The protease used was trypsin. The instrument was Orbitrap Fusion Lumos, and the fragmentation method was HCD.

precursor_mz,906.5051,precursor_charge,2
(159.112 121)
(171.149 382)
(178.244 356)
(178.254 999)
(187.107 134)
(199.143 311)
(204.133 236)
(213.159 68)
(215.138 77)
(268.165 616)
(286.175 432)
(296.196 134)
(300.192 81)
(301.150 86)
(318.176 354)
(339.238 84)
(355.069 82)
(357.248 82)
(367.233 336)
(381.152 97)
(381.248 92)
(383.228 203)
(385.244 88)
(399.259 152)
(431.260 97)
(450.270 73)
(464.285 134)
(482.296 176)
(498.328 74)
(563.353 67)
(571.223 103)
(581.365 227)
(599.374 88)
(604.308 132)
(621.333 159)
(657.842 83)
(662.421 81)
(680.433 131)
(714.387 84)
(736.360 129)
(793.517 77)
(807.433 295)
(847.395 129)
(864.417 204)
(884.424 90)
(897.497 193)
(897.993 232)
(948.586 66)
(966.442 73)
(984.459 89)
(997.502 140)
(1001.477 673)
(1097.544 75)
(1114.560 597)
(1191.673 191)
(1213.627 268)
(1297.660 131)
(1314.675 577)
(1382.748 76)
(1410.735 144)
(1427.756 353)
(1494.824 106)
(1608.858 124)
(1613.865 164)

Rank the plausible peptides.
1. VVSVLTVLHQDW[Trp->Kynurenin]LNGK [0.90]

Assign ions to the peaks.
- 171.149: a2+
- 187.107: y2-NH3+
- 199.143: b2+
- 204.133: y2+
- 213.159: int(VL)
- 215.138: int(LT)
- 268.165: b3-H2O+
- 286.175: b3+
- 300.192: int(SVL)
- 301.150: y3-NH3+
- 318.176: y3+
- 357.248: a4+
- 367.233: b4-H2O+
- 381.152: int(HQD)
- 385.244: b4+
- 399.259: int(VSVL)
- 431.260: y4+
- 498.328: b5+
- 571.223: int(HQDW[Trp->Kynurenin])
- 581.365: b6-H2O+
- 599.374: b6+
- 604.308: y5-NH3+
- 621.333: y5+
- 657.842: y11++
- 680.433: b7-H2O+
- 714.387: y12++
- 736.360: y6+
- 793.517: b8-H2O+
- 807.433: y14++
- 847.395: y7-NH3+
- 864.417: y7+
- 897.497: precursor-H2O++
- 897.993: precursor-NH3++
- 948.586: b9+
- 984.459: y8-NH3+
- 1001.477: y8+
- 1097.544: y9-NH3+
- 1114.560: y9+
- 1191.673: b11+
- 1213.627: y10+
- 1297.660: y11-NH3+
- 1314.675: y11+
- 1410.735: y12-NH3+
- 1427.756: y12+
- 1494.824: b13+
- 1608.858: b14+
- 1613.865: y14+

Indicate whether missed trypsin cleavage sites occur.
No site was missed.

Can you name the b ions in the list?
b2, b3, b4, b5, b6, b9, b11, b13 and b14.